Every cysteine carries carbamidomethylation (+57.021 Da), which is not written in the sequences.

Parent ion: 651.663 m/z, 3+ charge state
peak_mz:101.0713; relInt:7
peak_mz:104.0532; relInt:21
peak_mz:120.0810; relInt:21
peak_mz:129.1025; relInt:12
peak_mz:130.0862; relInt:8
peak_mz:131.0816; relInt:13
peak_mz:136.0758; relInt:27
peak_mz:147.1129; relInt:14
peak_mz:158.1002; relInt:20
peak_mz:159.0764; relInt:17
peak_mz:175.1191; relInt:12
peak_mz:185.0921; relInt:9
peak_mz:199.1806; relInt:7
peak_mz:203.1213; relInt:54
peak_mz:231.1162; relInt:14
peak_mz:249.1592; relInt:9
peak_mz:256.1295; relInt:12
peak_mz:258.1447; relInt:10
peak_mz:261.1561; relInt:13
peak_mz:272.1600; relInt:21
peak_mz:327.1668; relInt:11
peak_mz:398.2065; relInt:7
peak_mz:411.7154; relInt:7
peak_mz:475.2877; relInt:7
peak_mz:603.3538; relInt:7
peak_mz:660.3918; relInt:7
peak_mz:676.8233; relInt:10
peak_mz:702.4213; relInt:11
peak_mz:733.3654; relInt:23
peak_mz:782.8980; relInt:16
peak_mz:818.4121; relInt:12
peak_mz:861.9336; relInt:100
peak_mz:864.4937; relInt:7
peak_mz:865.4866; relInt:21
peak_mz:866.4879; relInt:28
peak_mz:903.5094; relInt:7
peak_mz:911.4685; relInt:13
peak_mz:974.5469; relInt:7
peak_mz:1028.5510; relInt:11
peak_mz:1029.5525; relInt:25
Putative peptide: MVSAVLNGMLDQSFRER
Match probability: 99%
PTMs: none | Chemical formula: C82H137N25O26S2 | Theoretical neutral mass: 1951.9608 Da | Intensity explained: 53% | Bond coverage: 8 of 16 | Protein match: DNA-dependent protein kinase catalytic subunit (PRKDC, P78527) | Measured neutral mass: 1951.967 Da | Order taken from the database: N7-D11, Q12-E16
Peak assignments: 861.9336 (y15++), 203.1213 (a2), 733.3654 (y12++), 120.0810 (Imm-F), 104.0532 (Imm-M), 159.0764 (internal-SA), 782.8980 (y13++), 231.1162 (b2), 911.4685 (y16++), 131.0816 (internal-SA-CO), 175.1191 (y1), 818.4121 (y14++), 676.8233 (y11++), 258.1447 (internal-VSA), 411.7154 (y6++), 101.0713 (Imm-Q)

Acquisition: The sample comes from Homo sapiens. Digested with trypsin. How were the ions fragmented? By HCD.